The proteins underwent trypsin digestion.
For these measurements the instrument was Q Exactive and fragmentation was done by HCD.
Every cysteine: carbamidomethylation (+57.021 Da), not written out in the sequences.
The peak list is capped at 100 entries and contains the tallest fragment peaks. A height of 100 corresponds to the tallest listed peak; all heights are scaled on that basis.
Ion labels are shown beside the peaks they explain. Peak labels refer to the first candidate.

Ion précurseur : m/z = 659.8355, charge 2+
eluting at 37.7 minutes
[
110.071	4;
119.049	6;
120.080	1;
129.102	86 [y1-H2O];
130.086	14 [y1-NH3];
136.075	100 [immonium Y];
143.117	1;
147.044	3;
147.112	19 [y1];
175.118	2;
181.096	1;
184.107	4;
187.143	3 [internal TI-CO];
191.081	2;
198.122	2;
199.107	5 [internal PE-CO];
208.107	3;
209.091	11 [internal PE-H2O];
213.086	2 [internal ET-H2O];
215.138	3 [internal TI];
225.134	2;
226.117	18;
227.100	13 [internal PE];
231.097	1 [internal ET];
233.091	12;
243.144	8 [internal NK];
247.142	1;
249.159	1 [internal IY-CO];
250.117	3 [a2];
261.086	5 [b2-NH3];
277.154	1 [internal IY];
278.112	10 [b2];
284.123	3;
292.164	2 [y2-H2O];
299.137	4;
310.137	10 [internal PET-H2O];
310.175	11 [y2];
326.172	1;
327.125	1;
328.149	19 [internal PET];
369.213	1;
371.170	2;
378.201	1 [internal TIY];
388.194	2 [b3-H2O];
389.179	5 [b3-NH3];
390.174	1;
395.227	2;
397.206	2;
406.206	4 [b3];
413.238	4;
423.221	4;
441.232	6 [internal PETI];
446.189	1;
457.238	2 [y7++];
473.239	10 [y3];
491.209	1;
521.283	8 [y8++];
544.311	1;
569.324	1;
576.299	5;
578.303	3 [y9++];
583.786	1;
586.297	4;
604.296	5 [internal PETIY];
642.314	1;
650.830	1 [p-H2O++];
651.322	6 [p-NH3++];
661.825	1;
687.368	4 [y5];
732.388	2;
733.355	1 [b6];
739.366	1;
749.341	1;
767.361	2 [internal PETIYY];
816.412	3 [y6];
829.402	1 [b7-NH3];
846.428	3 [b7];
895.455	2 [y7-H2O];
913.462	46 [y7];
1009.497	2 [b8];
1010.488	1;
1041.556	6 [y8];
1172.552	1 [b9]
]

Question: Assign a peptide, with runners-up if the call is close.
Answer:
  YNKPETIYYK: 0.99